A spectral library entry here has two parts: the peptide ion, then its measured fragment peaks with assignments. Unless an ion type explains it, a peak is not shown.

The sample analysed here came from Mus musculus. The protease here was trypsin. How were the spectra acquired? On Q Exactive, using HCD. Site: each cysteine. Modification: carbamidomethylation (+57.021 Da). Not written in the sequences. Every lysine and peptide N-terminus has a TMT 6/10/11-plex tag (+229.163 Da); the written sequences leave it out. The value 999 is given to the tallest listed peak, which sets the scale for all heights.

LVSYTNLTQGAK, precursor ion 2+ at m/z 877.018
BEGIN PEAKS
136.076|51 Y immonium,
216.098|13 TN internal,
230.170|999 tag ion,
315.259|210 a1,
343.254|399 b1,
376.276|275 y1,
414.328|64 a2,
442.323|230 b2,
447.313|65 y2,
501.359|29 a3,
504.334|178 y3,
511.345|16 b3-H2O,
529.355|153 b3,
614.381|12 y4-H2O,
615.365|42 y4-NH3,
632.393|86 y4,
664.423|44 a4,
674.408|33 b4-H2O,
692.417|66 b4,
733.440|137 y5,
765.470|15 a5,
793.466|70 b5,
846.523|42 y6,
868.507|64 precursor-NH3++,
907.509|113 b6,
960.566|53 y7,
1020.595|55 b7,
1061.620|62 y8,
1121.639|42 b8,
1224.674|31 y9,
1249.697|13 b9,
1311.714|65 y10,
1410.775|38 y11
END PEAKS
Match confidence: secure, 99%